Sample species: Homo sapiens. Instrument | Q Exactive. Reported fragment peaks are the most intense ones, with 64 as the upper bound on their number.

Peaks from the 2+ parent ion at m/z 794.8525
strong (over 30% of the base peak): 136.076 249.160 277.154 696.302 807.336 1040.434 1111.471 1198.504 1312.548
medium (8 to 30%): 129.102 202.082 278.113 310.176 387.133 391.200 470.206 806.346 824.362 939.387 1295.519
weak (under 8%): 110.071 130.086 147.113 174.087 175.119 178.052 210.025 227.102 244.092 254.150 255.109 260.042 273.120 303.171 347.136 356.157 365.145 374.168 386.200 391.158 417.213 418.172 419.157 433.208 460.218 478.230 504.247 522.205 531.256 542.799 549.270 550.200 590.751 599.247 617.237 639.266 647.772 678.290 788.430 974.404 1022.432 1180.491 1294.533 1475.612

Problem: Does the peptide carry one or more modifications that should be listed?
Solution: Yes. Modification(s): carbamidomethylation on C11.

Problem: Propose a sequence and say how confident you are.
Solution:
* LYNSATDQPEC(+57.02)YK | confident, 99%

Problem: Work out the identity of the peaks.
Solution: 129.102 y1-H2O+, 130.086 y1-NH3+, 136.076 Imm-Y, 147.113 y1+, 174.087 int(NS-CO), 202.082 int(NS), 227.102 int(PE), 244.092 int(DQ), 249.160 a2+, 255.109 int(NSA-H2O), 273.120 int(NSA), 277.154 b2+, 278.113 int(YN), 310.176 y2+, 347.136 int(YNS-H2O), 365.145 int(YNS), 374.168 b3-NH3+, 387.133 int(PEC(+57.02)), 391.200 b3+, 460.218 b4-H2O+, 470.206 y3+, 478.230 b4+, 531.256 b5-H2O+, 549.270 b5+, 550.200 int(PEC(+57.02)Y), 590.751 y10-H2O++, 599.247 y4+, 647.772 y11-H2O++, 678.290 y5-H2O+, 696.302 y5+, 806.346 y6-H2O+, 807.336 y6-NH3+, 824.362 y6+, 939.387 y7+, 1022.432 y8-H2O+, 1040.434 y8+, 1111.471 y9+, 1180.491 y10-H2O+, 1198.504 y10+, 1294.533 y11-H2O+, 1295.519 y11-NH3+, 1312.548 y11+, 1475.612 y12+

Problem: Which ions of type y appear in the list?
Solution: y1, y2, y3, y4, y5, y6, y7, y8, y9, y10, y11 and y12.

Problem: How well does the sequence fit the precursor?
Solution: Against the calculated m/z of 794.8510, the error is +1.8 ppm.

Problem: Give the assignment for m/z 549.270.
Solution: What appears at m/z 549.270 is b5+, namely the first 5 residues (LYNSA), charge 1+.